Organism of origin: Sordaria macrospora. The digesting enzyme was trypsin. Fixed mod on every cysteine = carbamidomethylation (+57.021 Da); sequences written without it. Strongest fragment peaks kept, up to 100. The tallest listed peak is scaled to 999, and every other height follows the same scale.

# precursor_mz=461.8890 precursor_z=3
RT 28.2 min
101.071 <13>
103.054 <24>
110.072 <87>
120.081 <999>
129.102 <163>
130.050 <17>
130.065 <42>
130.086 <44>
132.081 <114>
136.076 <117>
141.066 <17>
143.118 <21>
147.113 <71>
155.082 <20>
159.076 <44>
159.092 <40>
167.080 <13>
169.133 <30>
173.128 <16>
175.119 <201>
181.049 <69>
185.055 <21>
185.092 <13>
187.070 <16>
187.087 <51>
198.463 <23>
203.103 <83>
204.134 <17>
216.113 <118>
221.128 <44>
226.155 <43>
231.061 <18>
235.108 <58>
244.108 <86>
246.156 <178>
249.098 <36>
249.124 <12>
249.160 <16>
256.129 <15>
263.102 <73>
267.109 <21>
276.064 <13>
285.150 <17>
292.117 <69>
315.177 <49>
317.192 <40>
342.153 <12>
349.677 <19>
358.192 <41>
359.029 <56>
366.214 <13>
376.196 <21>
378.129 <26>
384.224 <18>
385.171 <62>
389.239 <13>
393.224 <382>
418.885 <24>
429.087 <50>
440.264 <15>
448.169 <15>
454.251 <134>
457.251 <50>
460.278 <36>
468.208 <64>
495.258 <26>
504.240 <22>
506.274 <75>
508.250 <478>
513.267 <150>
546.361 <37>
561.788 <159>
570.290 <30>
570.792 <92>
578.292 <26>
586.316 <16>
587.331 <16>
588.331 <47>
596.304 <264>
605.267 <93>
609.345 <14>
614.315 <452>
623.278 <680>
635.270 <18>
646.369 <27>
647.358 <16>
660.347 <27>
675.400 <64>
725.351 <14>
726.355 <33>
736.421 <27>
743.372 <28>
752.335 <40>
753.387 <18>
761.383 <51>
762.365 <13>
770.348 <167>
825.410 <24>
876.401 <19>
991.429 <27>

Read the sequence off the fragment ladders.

The precursor m/z of 461.8890 at charge 3+ translates to a neutral mass of 1382.645 Da.

y series from the C-terminal end, starting value H2O + H+ (19.018):
y1 175.119: +156.101 = R
y2 246.156: +71.037 = A
y3 393.224: +147.068 = F
y4 508.250: +115.026 = D
y5 623.278: +115.028 = D
y6 770.348: +147.070 = F
Spacing between the final y ion and MH+: 613.30 = residues left unassigned

b series (read from the N-terminus; start 1.007, a proton):
b2 226.155: +225.148 = a gap, perhaps K + P
b4 384.224: +158.069 = a gap, perhaps A + S, or G + T
b5 513.267: +129.043 = E
b6 614.315: +101.048 = T
b7 761.383: +147.068 = F
b8 876.401: +115.018 = D
b9 991.429: +115.028 = D
(MH+ - H2O) less the final b ion: 374.21 = residues left unassigned

Reading, N- to C-terminus: [225.148 Da][158.069 Da]ETFDDFAR (unresolved stretches are given as masses).

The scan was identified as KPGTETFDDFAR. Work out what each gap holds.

Gap 225.148 -> KP (225.148)
Gap 158.069 -> GT (158.069)
The peptide's calculated mass is 1382.647 Da.

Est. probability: 0.99
Peak identities: 120.081 = immonium F, 623.278 = y(5), 508.250 = y(4), 614.315 = b(6), 393.224 = y(3), 596.304 = b(6)-18, 175.119 = y(1), 246.156 = y(2), 770.348 = y(6), 513.267 = b(5), 263.102 = internal FD, 385.171 = internal PGTE, 235.108 = internal FD-28, 761.383 = b(7), 221.128 = internal TF-28, 159.076 = internal GT, 226.155 = b(2), 752.335 = y(6)-18, 743.372 = b(7)-18, 991.429 = b(9), 495.258 = b(5)-18, 378.129 = internal FDD, 376.196 = y(3)-17, 155.082 = internal PG, 876.401 = b(8), 231.061 = internal DD, 384.224 = b(4), 141.066 = internal GT-18, 586.316 = a(6), 256.129 = internal PGT, 366.214 = b(4)-18, 249.124 = internal TF